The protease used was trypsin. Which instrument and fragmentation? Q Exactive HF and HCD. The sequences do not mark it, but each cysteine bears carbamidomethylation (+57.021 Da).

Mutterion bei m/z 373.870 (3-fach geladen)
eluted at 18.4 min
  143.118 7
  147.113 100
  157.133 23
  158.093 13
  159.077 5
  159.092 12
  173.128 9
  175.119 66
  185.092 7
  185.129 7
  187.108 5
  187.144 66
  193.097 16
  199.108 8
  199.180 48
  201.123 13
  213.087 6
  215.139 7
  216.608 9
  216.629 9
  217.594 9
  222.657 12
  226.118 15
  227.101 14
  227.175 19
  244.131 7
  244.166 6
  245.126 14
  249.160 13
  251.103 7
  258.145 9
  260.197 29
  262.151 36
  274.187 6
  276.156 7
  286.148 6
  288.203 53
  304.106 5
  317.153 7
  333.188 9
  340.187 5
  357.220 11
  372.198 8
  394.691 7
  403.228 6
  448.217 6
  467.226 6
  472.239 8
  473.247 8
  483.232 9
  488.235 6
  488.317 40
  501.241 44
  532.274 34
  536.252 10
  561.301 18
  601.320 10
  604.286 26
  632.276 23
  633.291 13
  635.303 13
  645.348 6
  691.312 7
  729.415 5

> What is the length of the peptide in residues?
9 residues long.

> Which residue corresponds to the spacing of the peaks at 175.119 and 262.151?
gap=87.032; residue=serine (S); residue mass=87.032

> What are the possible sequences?
ERSQMLLSR
P(correct): 98%

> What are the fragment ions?
y1 +R (175.119) | y2 +S (262.151) | y4 +LL (488.317) | b2 +ER (286.148) | b4 +SQ (501.241) | b5 +M (632.276) | b8²⁺ +LLS (473.247) | y1-NH3 (158.093) | y2-NH3 (245.126) | y3-H2O (357.220) | y6-H2O (729.415) | b4-H2O (483.232) | a5 (604.286) | int RSQ (372.198)

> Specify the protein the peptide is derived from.
Nipsnap homolog 1 (NIPSNAP1, A0A3Q1N363), residues 234 to 242.

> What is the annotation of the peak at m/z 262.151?
m/z 262.151 is y2: the last 2 residues (SR), charge 1+.

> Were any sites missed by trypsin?
No cut occurred after R2, so the count is 1.

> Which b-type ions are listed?
b2, b4, b5 and b8.